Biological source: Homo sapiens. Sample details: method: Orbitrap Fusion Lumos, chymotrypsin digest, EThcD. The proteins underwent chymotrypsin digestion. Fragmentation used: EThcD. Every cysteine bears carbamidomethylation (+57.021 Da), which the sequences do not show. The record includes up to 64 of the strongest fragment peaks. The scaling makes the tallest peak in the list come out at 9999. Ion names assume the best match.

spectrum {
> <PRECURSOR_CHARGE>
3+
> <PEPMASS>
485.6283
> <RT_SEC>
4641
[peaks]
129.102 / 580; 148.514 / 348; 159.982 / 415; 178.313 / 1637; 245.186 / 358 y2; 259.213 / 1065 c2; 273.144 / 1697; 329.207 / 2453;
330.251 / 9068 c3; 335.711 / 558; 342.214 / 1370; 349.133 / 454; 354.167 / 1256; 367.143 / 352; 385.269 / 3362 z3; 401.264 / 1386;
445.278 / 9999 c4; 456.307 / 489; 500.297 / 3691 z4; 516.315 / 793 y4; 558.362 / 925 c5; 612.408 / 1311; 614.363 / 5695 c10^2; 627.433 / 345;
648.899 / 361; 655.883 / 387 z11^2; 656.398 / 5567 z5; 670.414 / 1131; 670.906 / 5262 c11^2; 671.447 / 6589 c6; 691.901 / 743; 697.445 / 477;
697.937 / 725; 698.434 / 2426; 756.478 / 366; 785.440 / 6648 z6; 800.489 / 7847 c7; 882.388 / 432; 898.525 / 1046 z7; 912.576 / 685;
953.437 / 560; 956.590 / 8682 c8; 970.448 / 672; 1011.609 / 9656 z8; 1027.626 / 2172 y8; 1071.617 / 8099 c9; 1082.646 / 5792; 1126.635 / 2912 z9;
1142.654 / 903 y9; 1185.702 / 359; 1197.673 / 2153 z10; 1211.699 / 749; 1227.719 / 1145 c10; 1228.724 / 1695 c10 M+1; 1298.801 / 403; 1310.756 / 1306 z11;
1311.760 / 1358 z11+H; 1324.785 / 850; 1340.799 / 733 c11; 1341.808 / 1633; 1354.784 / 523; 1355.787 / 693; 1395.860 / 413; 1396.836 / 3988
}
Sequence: KLADLIERDRLL
Confidence: 99%
Close rivals: n/a
Modified residues: none
Calculated mass: 1453.8617 Da
Mass error: +1.0 ppm
Share of listed intensity explained: 74%
Cleavages seen: 11 of 11
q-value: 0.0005
Order taken from the database: none